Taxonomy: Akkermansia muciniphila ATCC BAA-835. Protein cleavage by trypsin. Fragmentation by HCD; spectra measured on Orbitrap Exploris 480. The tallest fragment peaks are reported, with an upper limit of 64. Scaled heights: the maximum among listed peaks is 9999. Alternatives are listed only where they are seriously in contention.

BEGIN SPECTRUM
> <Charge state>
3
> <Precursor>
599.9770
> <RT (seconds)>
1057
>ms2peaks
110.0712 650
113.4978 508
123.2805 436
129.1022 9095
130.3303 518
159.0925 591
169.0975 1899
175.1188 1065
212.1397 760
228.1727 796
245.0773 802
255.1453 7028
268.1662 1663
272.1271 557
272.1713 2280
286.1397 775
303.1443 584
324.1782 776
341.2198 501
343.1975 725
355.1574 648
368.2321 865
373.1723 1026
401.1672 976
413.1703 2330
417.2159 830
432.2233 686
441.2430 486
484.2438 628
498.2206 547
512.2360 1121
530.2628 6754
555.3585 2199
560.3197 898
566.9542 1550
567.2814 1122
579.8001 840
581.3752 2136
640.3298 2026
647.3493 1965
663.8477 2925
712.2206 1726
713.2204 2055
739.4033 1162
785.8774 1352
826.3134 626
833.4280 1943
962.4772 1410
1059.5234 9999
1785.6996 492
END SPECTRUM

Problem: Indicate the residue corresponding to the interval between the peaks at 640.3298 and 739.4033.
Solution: Spacing 99.0735 -> valine (V), residue mass 99.0684.

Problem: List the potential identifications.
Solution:
1. VKDEPAVPEWSKEQR	near certain

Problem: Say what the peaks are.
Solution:
159.09	imm W
169.10	internal-PA
175.12	y1
228.17	b2
245.08	internal-DE
268.17	internal-PAV
324.18	y5++
343.20	b3
373.17	internal-KDE
413.17	internal-DEPA
417.22	y6++
432.22	y3
530.26	y8++
560.32	y4
566.95	y14+++
567.28	b10-H2O++
579.80	y9++
640.33	b6
647.35	y5
663.85	y11++
739.40	b7
785.88	y13++
833.43	y6
962.48	y7
1059.52	y8